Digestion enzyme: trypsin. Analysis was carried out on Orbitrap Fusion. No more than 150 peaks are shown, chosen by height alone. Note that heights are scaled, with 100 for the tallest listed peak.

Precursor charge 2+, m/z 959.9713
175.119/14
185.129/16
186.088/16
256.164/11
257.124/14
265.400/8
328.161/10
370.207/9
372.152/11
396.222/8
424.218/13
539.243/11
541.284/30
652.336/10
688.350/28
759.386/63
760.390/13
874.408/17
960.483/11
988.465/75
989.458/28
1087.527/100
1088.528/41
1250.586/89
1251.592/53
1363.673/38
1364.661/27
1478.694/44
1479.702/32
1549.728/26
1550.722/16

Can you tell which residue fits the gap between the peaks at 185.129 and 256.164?
The separation is 71.035, consistent with alanine (A) at residue mass 71.037.

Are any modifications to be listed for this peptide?
Nope.

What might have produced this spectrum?
LAANADLYVNDAFGTAHR (firm)

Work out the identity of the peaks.
| m/z | ion |
|---|---|
| 1087.527 | y10 |
| 1250.586 | y11 |
| 988.465 | y9 |
| 759.386 | y7 |
| 1251.592 | y11 M+1 |
| 1478.694 | y13 |
| 1088.528 | y10 M+1 |
| 1363.673 | y12 |
| 1479.702 | y13 M+1 |
| 541.284 | y5 |
| 688.350 | y6 |
| 1549.728 | y14 |
| 874.408 | y8 |
| 186.088 | int(AN) |
| 185.129 | b2 |
| 1550.722 | y14 M+1 |
| 257.124 | int(AAN) |
| 175.119 | y1 |
| 424.218 | b5-NH3 |
| 760.390 | y7 M+1 |
| 539.243 | b6-NH3 |
| 372.152 | int(ANAD) |
| 256.164 | b3 |
| 328.161 | int(AANA) |
| 652.336 | b7-NH3 |
| 370.207 | b4 |

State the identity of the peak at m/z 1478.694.
That peak, m/z 1478.694, is y13: the last 13 residues (DLYVNDAFGTAHR), charge 1+.

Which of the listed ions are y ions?
y1, y5, y6, y7, y8, y9, y10, y11, y12, y13 and y14.

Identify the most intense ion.
The peak at m/z 1087.527 belongs to y10, i.e. the last 10 residues (VNDAFGTAHR), charge 1+.

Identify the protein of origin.
Phosphoglycerate kinase, chloroplastic (P41758), residues 198 to 215; number of other genes with the same peptide: 1.